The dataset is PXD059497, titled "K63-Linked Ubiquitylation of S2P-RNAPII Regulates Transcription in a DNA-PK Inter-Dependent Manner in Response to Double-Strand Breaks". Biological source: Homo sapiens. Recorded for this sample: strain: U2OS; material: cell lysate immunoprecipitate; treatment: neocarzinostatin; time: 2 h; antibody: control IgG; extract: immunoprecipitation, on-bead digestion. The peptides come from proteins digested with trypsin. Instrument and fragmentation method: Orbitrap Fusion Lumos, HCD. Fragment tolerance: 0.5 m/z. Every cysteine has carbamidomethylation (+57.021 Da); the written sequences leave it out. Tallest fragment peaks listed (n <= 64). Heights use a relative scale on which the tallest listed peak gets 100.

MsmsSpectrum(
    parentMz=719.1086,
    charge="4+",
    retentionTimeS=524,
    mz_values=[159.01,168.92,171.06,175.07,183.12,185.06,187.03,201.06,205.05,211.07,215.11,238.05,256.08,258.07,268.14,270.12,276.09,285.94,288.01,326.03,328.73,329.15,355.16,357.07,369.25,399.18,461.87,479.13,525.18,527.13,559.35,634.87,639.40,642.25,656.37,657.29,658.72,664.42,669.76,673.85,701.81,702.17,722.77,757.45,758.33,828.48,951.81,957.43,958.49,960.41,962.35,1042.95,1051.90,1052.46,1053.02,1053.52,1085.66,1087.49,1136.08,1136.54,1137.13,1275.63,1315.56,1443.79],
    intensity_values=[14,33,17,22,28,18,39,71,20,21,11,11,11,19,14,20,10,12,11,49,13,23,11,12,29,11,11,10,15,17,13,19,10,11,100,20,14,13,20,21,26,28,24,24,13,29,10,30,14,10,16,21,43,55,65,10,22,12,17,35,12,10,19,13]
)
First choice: EVDATSPAPSTSSTVKTEGAEATPGAQKR
Posterior probability: 0.99
Could also be: nothing close
Modifications: none | Theoretical neutral mass: 2872.4050 Da | Mass error: +0.1 ppm | Bonds covered: 13 of 28 | Protein: Gamma-interferon-inducible protein 16 (IFI16, Q16666) | Position in protein: 101-129 | Protein's organism: Homo sapiens | Neutral mass: 2872.405 Da | Residues the ladder does not order: E1-S6, P9-S10, T11-V15, T17-E18, G19-A20, G25-K28
Peak assignments: 175.07: y1; 201.06: a2; 211.07: b2-H2O; 328.73: y6++; 559.35: y5; 639.40: y6-NH3; 656.37: y6; 657.29: y6 M+1; 701.81: y21+++; 722.77: y14++; 757.45: y7; 758.33: y7 M+1; 828.48: y8; 957.43: y9; 958.49: y9 M+1; 960.41: y19++; 1052.46: y21++; 1085.66: y11; 1087.49: y22++; 1136.54: y23++; 1315.56: y13; 1443.79: y14